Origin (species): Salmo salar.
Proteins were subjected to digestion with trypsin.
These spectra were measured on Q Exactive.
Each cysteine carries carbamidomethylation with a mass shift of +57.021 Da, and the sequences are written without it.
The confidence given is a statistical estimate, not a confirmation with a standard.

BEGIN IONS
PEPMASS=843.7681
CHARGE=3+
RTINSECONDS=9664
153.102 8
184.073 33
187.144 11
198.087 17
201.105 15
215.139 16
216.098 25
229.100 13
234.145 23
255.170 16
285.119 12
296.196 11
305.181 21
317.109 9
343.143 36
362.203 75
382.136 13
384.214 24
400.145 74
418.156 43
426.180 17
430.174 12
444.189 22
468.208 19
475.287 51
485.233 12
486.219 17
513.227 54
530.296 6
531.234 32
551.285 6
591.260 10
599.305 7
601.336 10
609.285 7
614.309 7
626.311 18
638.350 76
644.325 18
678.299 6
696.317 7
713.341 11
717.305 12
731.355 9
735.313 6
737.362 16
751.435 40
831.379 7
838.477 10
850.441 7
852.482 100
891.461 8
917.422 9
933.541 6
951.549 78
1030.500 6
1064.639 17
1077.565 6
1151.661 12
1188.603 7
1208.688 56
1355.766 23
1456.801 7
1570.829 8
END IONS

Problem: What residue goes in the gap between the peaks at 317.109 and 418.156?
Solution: The peaks are 101.047 apart, matching threonine (T) with residue mass 101.048.

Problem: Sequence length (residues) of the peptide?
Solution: Peptide length = 24 residues.

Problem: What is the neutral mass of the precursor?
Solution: Computed: 2528.282 Da. Method: (m/z − 1.00728) × 3.

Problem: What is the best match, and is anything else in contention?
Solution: DSNTLLSPMNTFGSLVTLYLGASK (prob. 99%)

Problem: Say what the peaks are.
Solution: int. TL-CO (187.144); int. NT-H2O (198.087); int. PM-CO (201.105); int. TL (215.139); int. NT (216.098); int. PM (229.100); y2 (234.145); y3 (305.181); b3 (317.109); int. PMN (343.143); y4 (362.203); b4-H2O (400.145); b4 (418.156); int. SPMN (430.174); int. PMNT (444.189); y5 (475.287); b5-H2O (513.227); int. PMNTF (591.260); b6-H2O (626.311); y6 (638.350); b6 (644.325); b7-H2O (713.341); b7 (731.355); y7 (751.435); y8 (852.482); y17-NH3++ (891.461); y9-H2O (933.541); y9 (951.549); y10 (1064.639); y11 (1151.661); y12 (1208.688); y13 (1355.766); y14 (1456.801)

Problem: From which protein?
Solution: Angiotensinogen (ANGT, B5X4A7), residues 106 to 129.

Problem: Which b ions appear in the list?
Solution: b3, b4, b6 and b7.

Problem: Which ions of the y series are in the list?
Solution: y2, y3, y4, y5, y6, y7, y8, y9, y10, y11, y12, y13 and y14.